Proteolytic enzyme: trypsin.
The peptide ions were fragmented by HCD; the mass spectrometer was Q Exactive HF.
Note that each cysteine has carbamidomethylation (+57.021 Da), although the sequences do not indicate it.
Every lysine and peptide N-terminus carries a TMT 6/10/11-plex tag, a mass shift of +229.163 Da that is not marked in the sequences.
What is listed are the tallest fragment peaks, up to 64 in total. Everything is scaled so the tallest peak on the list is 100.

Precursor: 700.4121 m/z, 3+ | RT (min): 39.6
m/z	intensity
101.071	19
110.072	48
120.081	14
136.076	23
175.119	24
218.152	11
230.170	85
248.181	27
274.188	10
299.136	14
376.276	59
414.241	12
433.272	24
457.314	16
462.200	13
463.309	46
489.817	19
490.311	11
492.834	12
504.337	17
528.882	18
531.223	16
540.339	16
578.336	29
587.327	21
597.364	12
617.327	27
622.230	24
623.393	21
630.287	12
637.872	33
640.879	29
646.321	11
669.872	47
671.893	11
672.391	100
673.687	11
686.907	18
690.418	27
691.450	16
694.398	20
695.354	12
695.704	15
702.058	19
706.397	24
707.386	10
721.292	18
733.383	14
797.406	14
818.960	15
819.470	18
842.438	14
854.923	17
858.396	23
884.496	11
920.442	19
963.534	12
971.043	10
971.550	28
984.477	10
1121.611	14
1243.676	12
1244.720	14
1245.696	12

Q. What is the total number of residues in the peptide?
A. Number of residues: 13.

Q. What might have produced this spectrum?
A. KFMITGGSLQDSK
Reliability: firm

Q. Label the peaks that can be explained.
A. 101.071 (imm(Q)), 120.081 (imm(F)), 230.170 (intact tag), 376.276 (y1), 433.272 (b3++), 463.309 (y2), 489.817 (b4++), 540.339 (b5++), 578.336 (y3), 597.364 (b7++), 640.879 (b8++), 694.398 (precursor-H2O+++), 706.397 (y4), 818.960 (b11++), 819.470 (y5), 963.534 (y7), 1121.611 (y9)

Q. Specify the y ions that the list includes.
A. y1, y2, y3, y4, y5, y7 and y9.

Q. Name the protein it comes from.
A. Deoxyribonuclease TATDN1 (Tatdn1, A0A8I6AHP3), residues 46 to 58; the same sequence is also encoded elsewhere (other genes: 1).

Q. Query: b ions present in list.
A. b3, b4, b5, b7, b8 and b11.

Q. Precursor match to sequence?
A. The theoretical m/z is 700.4094, which gives an error of +3.8 ppm.